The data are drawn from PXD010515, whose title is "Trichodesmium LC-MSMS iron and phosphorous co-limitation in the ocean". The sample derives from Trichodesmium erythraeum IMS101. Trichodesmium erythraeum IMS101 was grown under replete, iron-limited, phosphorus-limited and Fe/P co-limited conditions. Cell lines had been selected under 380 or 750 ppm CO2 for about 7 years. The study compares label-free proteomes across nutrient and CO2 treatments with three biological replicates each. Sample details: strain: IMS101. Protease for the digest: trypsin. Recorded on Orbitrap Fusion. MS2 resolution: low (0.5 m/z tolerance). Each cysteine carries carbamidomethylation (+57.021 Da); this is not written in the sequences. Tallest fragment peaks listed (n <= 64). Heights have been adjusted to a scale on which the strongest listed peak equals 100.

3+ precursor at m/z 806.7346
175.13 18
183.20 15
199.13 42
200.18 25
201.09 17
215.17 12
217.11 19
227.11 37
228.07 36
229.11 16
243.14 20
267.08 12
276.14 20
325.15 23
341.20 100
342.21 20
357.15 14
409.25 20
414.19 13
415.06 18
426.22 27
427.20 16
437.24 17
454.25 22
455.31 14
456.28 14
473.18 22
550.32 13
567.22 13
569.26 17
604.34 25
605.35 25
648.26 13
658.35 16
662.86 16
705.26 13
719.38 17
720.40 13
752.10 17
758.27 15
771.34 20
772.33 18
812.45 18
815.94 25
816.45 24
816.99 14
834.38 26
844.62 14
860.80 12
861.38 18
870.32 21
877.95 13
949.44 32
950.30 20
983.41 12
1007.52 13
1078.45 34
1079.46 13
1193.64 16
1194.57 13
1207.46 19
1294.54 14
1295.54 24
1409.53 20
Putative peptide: ILNLLIEAEDSEEDDDTKVTR (99%)
Modifications: none
Elemental formula: C101H168N26O42
Calculated mass: 2417.1809 Da
Error: +0.4 ppm
Matched intensity: 48%
Source protein: Uncharacterized protein (Tery_1159, Q116Q4)
Location: 252-272
Organism: Trichodesmium erythraeum
Precursor neutral mass: 2417.182 Da
Cleavage: one end was not made by the enzyme
Order taken from the database: E7-E9, T17-V19
Peak labels: 175.13: y1 | 199.13: a2 | 227.11: b2 | 276.14: y2 | 341.20: b3 | 357.15: y3-H2O | 426.22: a4 or y11-H2O+++ | 437.24: b4-NH3 | 454.25: b4 | 550.32: b5-NH3 | 604.34: y5 | 648.26: y11++ | 705.26: y12++ | 719.38: y6 | 834.38: y7 | 870.32: y15++ | 949.44: y8 | 950.30: y8 isotope | 983.41: y17++ | 1078.45: y9 | 1079.46: y9 isotope | 1193.64: b11-H2O | 1194.57: b11-H2O isotope | 1207.46: y10 | 1294.54: y11 | 1409.53: y12